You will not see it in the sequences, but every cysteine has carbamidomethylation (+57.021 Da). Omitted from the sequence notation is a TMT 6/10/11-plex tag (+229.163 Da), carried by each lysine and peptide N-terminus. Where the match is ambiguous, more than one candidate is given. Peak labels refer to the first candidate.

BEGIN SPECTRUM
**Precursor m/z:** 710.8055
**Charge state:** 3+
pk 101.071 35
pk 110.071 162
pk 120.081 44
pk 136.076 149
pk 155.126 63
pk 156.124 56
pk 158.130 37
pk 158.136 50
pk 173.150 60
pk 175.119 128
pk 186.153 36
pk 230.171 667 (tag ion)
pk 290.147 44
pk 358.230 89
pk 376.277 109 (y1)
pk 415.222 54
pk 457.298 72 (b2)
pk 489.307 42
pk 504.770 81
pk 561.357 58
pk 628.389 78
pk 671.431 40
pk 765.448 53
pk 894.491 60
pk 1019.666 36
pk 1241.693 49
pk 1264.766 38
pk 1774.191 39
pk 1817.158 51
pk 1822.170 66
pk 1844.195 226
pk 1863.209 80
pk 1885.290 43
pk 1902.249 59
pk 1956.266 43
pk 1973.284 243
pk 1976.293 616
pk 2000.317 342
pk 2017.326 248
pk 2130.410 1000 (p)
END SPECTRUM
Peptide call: NILLEEKVKK (60%)
Precursor neutral mass: 2129.395 Da

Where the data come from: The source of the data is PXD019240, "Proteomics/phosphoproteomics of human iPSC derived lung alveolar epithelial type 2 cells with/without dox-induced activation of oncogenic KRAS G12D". The sample comes from Homo sapiens. Sample conditions: strain: iPSC line with NKX2-1 GFP and SFTPC tdTomato reporters; material: iPSC-derived alveolar epithelial type 2 cells; genotype: doxycycline-inducible KRAS G12D in AAVS1; extract: whole proteome; tmt mix: doxycycline vs vehicle. Proteins were subjected to digestion with trypsin. The spectra were recorded on Q Exactive HF-X. The peak lists were processed by MaxQuant, which moves fragments of known charge to their 1+ m/z.